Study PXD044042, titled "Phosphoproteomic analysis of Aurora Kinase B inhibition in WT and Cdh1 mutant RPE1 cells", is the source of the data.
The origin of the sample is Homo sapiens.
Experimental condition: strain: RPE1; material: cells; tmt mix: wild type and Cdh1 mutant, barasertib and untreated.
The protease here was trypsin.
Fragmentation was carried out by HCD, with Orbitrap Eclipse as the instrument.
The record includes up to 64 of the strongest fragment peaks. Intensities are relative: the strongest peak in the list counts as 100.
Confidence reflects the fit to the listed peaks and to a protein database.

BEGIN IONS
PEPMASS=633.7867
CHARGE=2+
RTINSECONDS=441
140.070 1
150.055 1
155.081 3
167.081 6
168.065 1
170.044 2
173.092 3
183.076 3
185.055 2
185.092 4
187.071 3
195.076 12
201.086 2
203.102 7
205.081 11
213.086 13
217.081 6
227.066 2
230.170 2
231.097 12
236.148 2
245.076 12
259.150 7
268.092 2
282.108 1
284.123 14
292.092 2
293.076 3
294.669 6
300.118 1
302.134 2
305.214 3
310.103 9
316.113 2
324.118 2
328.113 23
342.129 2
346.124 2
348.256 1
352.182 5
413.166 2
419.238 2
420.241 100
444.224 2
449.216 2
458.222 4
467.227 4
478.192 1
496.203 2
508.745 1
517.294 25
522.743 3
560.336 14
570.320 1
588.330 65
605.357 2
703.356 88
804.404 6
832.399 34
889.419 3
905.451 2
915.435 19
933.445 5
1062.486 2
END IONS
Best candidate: [TMTpro]-DPADETEAD 0.99
Elemental formula: C45[13C]7H80N10[15N]2O24
Calculated monoisotopic mass: 1265.5584 Da
Cleavages seen: 7 of 8
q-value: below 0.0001
From protein: Stathmin (STMN1, P16949)
Position in protein: 141-149
Measured neutral mass: 1265.559 Da
Peak labels: 173.092 internal EA-CO; 183.076 internal EA-H2O; 187.071 y2-H2O; 201.086 internal EA; 203.102 internal ET-CO; 205.081 y2; 213.086 internal ET-H2O; 217.081 internal DE-CO; 227.066 internal DE-H2O; 231.097 internal ET; 245.076 internal DE; 284.123 internal PAD; 302.134 internal TEA; 305.214 intact tag; 316.113 y3-H2O; 328.113 internal DET-H2O; 346.124 internal DET; 413.166 internal PADE; 420.241 b1; 517.294 b2; 560.336 a3; 570.320 b3-H2O; 588.330 b3; 703.356 b4; 804.404 a5; 832.399 b5; 905.451 a6; 915.435 b6-H2O; 933.445 b6; 1062.486 b7